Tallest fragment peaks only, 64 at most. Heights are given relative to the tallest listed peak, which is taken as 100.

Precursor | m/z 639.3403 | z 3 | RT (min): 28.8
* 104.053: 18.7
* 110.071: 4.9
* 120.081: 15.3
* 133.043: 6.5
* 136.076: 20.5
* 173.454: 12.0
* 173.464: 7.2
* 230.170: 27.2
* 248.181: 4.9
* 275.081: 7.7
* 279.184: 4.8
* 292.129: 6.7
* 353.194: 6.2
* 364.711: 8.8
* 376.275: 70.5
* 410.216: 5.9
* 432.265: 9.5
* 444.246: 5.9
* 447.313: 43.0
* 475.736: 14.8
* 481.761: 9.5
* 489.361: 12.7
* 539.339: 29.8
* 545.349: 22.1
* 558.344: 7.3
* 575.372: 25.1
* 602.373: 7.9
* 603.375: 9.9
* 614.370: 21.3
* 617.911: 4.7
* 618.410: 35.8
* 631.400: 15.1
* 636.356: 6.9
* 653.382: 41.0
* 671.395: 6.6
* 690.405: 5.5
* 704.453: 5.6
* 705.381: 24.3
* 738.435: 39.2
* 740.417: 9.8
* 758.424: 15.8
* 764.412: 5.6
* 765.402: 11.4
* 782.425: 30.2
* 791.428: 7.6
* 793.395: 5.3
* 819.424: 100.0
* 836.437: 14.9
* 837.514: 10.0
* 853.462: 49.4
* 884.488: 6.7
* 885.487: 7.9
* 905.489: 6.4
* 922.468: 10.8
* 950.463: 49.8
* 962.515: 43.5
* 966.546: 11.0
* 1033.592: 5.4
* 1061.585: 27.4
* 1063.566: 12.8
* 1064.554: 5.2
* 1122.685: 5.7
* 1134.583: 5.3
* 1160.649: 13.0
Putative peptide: (tmt)-TTLC(cam)NMLAENYK(tmt) (confidence 99%)
Chemical formula: C77[13C]8H140N18[15N]2O25S2 | Precursor error: +2.2 ppm | Share of listed intensity explained: 53% | Bond coverage: 11 of 11 | Measured neutral mass: 1914.999 Da | Order not fixed by the main ion series: none
What each peak is: y1 = 376.275; y2 = 539.339; y3 = 653.382; y4 = 782.425; y5 = 853.462; y6 = 966.546; y11(2+) = 793.395; b2 = 432.265; b3 = 545.349; b4 = 705.381; b5 = 819.424; b6 = 950.463; b8 = 1134.583; y3-NH3 = 636.356; y4-H2O = 764.412; y4-NH3 = 765.402; y5-NH3 = 836.437; a5 = 791.428; a6 = 922.468; internal-C(cam)N = 275.081; immonium M = 104.053; immonium C(cam) = 133.043; immonium Y = 136.076; whole tag = 230.170

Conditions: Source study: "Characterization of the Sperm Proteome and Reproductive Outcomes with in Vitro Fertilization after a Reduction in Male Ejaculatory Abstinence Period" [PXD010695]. Organism of origin: Homo sapiens. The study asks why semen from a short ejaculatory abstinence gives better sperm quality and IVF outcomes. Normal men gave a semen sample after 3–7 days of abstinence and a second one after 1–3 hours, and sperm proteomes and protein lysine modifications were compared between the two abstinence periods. The sample: material: sperm from semen; clinical group: normal. Protease for the digest: trypsin. Mass spectrometer Orbitrap Fusion, fragmentation HCD.